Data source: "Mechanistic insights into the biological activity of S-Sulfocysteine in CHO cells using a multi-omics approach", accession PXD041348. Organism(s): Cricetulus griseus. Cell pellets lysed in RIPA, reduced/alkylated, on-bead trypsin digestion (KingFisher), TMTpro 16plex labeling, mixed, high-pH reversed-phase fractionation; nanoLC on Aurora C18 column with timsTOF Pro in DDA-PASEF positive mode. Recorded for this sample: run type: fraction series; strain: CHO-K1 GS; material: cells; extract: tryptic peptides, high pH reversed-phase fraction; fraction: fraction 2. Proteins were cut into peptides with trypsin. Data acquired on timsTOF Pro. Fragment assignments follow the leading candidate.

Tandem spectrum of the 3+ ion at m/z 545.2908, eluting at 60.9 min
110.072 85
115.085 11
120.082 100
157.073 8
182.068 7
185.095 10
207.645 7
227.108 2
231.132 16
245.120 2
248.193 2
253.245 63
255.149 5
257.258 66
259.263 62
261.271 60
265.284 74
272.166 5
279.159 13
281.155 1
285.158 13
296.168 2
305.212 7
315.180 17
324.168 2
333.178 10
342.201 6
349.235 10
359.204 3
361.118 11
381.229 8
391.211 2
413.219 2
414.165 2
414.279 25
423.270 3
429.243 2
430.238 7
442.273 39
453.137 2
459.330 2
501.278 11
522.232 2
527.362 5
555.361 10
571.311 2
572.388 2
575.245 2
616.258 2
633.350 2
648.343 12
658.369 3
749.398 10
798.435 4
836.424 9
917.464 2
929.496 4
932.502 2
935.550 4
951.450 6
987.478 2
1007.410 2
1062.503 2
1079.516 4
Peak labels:
mz,ion
359.204,y(3)
430.238,y(4)
501.278,y(5)
648.343,y(6)
749.398,y(7)
836.424,y(8)
951.450,y(9)
1079.516,y(10)
442.273,b(1)
555.361,b(2)
798.435,b(4)
255.149,y(2)-NH3
413.219,y(4)-NH3
1062.503,y(10)-NH3
391.211,b(4)-NH3 2+
414.279,a(1)
527.362,a(2)
110.072,imm(H)
120.082,imm(F)
305.212,tag ion
Rank 1: [TMTpro]-HLQDSTFAASPR (very strong)
Molecular formula: C65[13C]7H113N19[15N]2O22
Precursor mass error: -2.4 ppm
Share of listed intensity explained: 40%
Backbone bonds with an ion: 9 of 11
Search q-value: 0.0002
Precursor neutral mass: 1632.851 Da
Order not fixed by the main ion series: S10-R12